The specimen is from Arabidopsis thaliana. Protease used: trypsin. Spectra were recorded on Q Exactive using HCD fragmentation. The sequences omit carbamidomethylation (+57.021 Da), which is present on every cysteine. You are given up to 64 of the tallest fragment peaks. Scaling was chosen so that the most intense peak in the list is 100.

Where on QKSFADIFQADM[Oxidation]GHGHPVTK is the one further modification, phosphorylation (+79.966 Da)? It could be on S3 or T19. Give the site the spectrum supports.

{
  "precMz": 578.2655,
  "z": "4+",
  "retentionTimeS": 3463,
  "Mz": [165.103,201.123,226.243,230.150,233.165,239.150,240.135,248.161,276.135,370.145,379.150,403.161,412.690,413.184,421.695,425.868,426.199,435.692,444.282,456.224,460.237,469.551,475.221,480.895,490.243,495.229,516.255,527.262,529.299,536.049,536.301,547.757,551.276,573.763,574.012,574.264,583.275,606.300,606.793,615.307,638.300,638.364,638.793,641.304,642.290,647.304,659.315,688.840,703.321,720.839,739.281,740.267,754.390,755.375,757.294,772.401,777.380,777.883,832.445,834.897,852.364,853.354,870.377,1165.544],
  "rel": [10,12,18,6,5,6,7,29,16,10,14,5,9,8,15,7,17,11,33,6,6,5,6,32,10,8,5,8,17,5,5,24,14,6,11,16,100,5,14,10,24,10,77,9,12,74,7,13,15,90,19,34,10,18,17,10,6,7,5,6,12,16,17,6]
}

The signal assigned to y11++ at 583.275, y12++ at 647.304 and y13++ at 720.839 is compatible with S3 and not with T19. Position of the modification: S3. Written out: QKS[Phospho]FADIFQADM[Oxidation]GHGHPVTK.

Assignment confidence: high
Peak annotations:
mz,ion
201.12,int VT
230.15,y2-H2O
239.15,b2-H2O
240.14,b2-NH3
248.16,y2
276.14,int FQ
370.15,b6-H2O++
379.15,b6++
435.69,b7++
444.28,y4
460.24,b8-H3PO4++
480.90,y13+++
490.24,y9++
547.76,y10++
551.28,y11-CH4SO++
573.76,precursor-H2O++++
574.01,precursor-NH3++++
574.26,y11-H2O++
583.28,y11++
615.31,y12-CH4SO++
638.30,y12-H2O++
638.36,y6
638.79,y12-NH3++
647.30,y12++
659.32,b6-H3PO4
688.84,y13-CH4SO++
720.84,y13++
739.28,b6-H2O
740.27,b6-NH3
757.29,b6
772.40,b7-H3PO4
777.38,y14++
777.88,y14++ 13C
832.45,y8
834.90,y15++
852.36,b7-H2O
853.35,b7-NH3
870.38,b7
1165.54,y11